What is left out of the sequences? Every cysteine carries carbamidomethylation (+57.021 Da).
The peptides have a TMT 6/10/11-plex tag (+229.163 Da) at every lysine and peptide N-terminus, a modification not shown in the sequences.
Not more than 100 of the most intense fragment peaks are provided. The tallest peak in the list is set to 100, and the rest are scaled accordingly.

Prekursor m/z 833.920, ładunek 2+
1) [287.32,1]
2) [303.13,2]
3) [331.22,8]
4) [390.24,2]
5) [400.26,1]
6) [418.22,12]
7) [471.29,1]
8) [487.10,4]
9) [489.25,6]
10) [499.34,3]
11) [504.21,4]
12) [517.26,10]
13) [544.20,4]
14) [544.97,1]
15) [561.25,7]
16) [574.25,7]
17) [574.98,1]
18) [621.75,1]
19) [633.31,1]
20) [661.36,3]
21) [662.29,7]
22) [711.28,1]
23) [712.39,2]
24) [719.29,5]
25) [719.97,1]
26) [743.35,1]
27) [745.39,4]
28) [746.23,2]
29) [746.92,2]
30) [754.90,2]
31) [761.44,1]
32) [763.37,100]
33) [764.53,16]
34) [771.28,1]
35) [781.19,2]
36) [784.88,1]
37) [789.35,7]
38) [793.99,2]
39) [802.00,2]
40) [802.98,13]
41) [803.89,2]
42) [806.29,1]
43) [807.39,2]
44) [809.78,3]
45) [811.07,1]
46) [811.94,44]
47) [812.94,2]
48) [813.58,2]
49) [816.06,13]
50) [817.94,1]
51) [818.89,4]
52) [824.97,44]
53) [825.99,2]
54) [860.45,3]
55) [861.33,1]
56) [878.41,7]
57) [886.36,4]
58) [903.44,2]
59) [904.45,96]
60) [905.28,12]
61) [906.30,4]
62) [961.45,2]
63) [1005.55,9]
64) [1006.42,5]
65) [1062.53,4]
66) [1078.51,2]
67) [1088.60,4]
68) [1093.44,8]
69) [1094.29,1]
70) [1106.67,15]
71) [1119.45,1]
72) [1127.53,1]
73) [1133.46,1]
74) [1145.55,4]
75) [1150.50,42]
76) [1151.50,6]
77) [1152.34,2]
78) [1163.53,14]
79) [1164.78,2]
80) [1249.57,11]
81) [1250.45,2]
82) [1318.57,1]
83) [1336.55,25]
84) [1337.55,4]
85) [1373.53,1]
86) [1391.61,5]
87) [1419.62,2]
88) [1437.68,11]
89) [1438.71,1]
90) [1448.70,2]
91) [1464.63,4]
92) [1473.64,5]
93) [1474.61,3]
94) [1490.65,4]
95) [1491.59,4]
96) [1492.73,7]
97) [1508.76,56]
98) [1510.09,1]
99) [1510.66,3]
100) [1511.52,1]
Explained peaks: [(763.37, "y7"), (904.45, "b7"), (824.97, "p-H2O^2"), (1150.50, "y11"), (1336.55, "y13"), (764.53, "y7+i"), (1106.67, "b9"), (1163.53, "b10"), (905.28, "b7+i"), (418.22, "b2"), (1249.57, "y12"), (517.26, "b3"), (1005.55, "b8"), (1093.44, "y10"), (331.22, "b1"), (789.35, "b6"), (662.29, "y6"), (574.25, "b4"), (561.25, "y5"), (878.41, "y8"), (1492.73, "b13"), (489.25, "a3"), (1151.50, "y11+i"), (1391.61, "b12"), (1337.55, "y13+i"), (1088.60, "b9-H2O"), (504.21, "y4"), (544.20, "y5-NH3"), (886.36, "b7-H2O"), (1145.55, "b10-H2O"), (745.39, "y7-H2O"), (661.36, "b5"), (499.34, "b3-H2O"), (860.45, "y8-H2O"), (1078.51, "a9"), (1250.45, "y12+i"), (746.23, "y7-H2O+i"), (1094.29, "y10+i")]
Possible sequences:
1. TSVGSQDTTGPMTR: 0.99
PTMs: only the fixed ones; Calculated mass: 1665.8195 Da; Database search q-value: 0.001; Protein: Aconitate hydratase B (acnB, P36683); Taxon: Escherichia coli; Observed mass: 1665.825 Da; Peptide ends: one end was not made by the enzyme; Order not shown by the fragments: P11-M12

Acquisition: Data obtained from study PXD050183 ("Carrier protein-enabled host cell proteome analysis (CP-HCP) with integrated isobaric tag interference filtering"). This sample is of Escherichia coli origin. The proteins were cleaved with trypsin. Fragmentation was carried out by CID, with Orbitrap Fusion as the instrument. MS2 resolution: low (0.5 m/z tolerance).